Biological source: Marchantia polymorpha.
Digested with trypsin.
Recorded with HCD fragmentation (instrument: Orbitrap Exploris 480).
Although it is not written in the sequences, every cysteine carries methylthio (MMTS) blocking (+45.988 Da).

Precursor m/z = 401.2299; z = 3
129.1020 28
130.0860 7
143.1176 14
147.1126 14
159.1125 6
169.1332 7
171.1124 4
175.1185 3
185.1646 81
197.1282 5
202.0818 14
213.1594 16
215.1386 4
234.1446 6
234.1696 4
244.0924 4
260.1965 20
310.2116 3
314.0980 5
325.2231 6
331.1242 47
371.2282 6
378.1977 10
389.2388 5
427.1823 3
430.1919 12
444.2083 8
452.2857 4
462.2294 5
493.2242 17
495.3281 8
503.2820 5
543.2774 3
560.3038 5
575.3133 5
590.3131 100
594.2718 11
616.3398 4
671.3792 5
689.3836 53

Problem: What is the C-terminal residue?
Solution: Residue: lysine (K).

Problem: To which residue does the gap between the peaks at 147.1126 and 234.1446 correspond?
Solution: Measured gap 87.0320 versus residue mass 87.0320: a match to serine (S).

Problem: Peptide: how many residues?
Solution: 12 residues in total.

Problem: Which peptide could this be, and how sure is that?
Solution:
1. AVKPVLTN(deam)GSSK - 99%

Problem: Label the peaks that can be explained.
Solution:
- 129.10: y1-18
- 130.09: y1-17
- 143.12: a2
- 147.11: y1
- 171.11: b2
- 234.14: y2
- 378.20: y4
- 493.22: y5
- 495.33: b5
- 594.27: y6

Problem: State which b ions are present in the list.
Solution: b2 and b5.

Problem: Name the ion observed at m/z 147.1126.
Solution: Assignment for m/z 147.1126: y1, i.e. the last residue (K), charge 1+.

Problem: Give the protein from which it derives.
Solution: Srp40 C-terminal domain-containing protein (Mp_7g14560, A0AAF6BZL0), residues 123 to 134 (not unique: other genes encoding it, 1).